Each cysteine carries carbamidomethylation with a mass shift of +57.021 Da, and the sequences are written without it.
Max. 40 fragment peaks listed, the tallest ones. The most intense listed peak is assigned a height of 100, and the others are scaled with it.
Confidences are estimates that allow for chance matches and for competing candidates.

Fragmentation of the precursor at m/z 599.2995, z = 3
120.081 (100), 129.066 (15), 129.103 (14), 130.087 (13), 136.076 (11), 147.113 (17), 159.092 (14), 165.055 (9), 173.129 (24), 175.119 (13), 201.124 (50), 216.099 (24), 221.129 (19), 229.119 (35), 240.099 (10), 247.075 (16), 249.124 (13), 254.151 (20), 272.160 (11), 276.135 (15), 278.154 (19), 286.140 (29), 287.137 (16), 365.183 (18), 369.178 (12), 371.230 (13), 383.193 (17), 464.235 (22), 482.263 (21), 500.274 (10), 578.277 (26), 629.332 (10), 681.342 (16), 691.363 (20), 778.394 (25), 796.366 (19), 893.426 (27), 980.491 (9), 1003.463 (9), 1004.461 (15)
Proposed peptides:
* VEGLTFQQN[+0.9840]SLNWMK: medium, 65%
* VEGLTFQQNSLNWMK with an M+1 precursor: very low, 25%
A deamidated peptide is hard to tell from a heavier isotope of the unmodified one.
Protein match: Angiotensinogen (AGT, P01019); Position in protein: 347-361; Organism: Homo sapiens; Neutral mass: 1794.877 Da
Marked peaks for the first candidate:
120.081 100 Imm-F
129.066 15 ?
129.103 14 y1-H2O+
130.087 13 y1-NH3+
136.076 11 ?
147.113 17 y1+
159.092 14 Imm-W
165.055 9 ?
173.129 24 ?
175.119 13 ?
201.124 50 a2+
216.099 24 ?
221.129 19 internal TF-CO
229.119 35 b2+
240.099 10 ?
247.075 16 ?
249.124 13 internal TF
254.151 20 internal GLT-H2O
272.160 11 internal GLT
276.135 15 internal FQ
278.154 19 y2+
286.140 29 b3+
287.137 16 ?
365.183 18 ?
369.178 12 ?
371.230 13 ?
383.193 17 ?
464.235 22 y3+
482.263 21 b5-H2O+
500.274 10 b5+
578.277 26 y4+
629.332 10 b6-H2O+
681.342 16 ?
691.363 20 y5+
778.394 25 y6+
796.366 19 ?
893.426 27 y7+
980.491 9 ?
1003.463 9 y8-H2O+
1004.461 15 y8-NH3+

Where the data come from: Taxon: Homo sapiens. Digestion protease: trypsin. The fragmentation method was HCD.